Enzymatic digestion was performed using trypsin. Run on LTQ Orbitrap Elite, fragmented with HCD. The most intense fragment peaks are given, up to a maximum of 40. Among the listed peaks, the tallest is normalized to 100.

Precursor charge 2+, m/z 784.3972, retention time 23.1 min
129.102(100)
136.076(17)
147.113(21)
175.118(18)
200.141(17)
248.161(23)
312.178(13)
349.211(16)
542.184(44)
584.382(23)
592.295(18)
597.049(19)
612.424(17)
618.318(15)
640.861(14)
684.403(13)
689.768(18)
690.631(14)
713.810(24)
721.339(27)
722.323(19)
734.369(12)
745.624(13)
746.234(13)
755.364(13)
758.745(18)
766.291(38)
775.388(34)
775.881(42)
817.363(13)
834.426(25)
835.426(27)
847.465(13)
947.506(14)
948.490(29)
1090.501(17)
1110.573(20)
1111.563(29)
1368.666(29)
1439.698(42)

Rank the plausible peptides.
  KAEQ[+0.9840]YLLENETTK - 95%

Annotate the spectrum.
y1-H2O at 129.10 | imm. Y at 136.08 | y1 at 147.11 | b2 at 200.14 | y2 at 248.16 | y3 at 349.21 | y5 at 592.30 | y6 at 721.34 | b6 at 734.37 | p-H2O 2+ at 775.39 | p-NH3 2+ at 775.88 | y7 at 834.43 | y7 isotope at 835.43 | b7 at 847.47 | y8 at 947.51 | y9 at 1110.57 | y11 at 1368.67 | y12 at 1439.70

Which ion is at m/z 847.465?
At m/z 847.465: b7, corresponding to the first 7 residues (KAEQYLL), charge 1+.